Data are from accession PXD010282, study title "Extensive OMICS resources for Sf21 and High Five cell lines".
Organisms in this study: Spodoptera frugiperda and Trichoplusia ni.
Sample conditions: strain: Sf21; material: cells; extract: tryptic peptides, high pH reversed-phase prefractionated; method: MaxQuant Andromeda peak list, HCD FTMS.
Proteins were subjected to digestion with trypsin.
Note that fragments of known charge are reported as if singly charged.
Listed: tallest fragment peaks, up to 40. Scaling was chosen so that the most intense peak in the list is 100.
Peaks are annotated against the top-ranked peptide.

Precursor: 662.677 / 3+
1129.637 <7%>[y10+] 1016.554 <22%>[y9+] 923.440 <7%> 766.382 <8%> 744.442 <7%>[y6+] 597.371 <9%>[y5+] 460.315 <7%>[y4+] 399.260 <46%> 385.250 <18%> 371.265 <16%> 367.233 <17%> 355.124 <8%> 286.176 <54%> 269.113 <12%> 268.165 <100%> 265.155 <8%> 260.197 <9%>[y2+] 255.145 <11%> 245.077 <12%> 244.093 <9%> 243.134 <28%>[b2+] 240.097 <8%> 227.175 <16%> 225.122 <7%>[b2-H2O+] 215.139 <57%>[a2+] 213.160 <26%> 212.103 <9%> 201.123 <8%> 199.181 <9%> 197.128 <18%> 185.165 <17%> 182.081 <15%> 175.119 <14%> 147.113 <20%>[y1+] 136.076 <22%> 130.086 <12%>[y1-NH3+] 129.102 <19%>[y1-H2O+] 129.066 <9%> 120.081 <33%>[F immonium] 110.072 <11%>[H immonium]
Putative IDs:
1) ELIEQDELSNAFHSIIK, probability 99%
Mods: none
Molecular formula: C88H140N22O30
Calculated mass: 1985.0106 Da
Matched intensity: 33%
Bond coverage: 8 of 16
Neutral mass: 1985.009 Da
Order not fixed by the main ion series: E1-L2, I3-E7, S9-A11, S14-I15